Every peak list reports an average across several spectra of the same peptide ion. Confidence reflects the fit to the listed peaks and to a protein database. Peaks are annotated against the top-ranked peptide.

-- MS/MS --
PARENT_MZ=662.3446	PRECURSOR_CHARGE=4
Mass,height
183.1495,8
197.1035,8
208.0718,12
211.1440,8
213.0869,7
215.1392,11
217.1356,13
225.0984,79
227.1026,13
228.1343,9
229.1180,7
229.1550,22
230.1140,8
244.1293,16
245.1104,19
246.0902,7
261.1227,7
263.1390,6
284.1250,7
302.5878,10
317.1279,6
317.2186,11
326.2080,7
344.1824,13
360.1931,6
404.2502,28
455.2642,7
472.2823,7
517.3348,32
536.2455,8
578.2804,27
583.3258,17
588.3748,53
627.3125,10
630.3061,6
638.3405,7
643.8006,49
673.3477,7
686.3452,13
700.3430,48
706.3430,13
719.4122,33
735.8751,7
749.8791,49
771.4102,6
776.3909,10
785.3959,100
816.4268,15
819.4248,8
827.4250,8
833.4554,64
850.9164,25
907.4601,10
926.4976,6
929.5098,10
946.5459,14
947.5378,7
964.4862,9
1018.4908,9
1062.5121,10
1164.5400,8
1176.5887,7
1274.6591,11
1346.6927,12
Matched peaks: 197.1035: a2, 213.0869: int(PD), 225.0984: b2, 228.1343: int(IN), 246.0902: int(NM), 317.1279: int(NMA), 317.2186: y3, 404.2502: y4, 517.3348: y5, 536.2455: b5, 578.2804: b11 2+, 588.3748: y6, 643.8006: b12 2+, 700.3430: b13 2+, 719.4122: y7, 749.8791: b14 2+, 776.3909: b15-H2O 2+, 785.3959: b15 2+, 816.4268: y8-NH3, 833.4554: y8, 850.9164: b16 2+, 907.4601: b17 2+, 929.5098: y9-NH3, 946.5459: y9, 947.5378: y9 iso1, 964.4862: b18 2+, 1018.4908: b10
Candidate: SHPDVGPQSIHMIVAMINMALSGIK [near certain, 99%]
Chemical formula: C115H192N32O33S3
Monoisotopic mass: 2645.3492 Da
Explained intensity: 66%
Cleavages seen: 15 of 24
Order not fixed by the main ion series: S1-H2, P3-V5, G6-I10, G23-K25

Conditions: Taxonomy: Escherichia coli. Spectra were acquired by HCD fragmentation.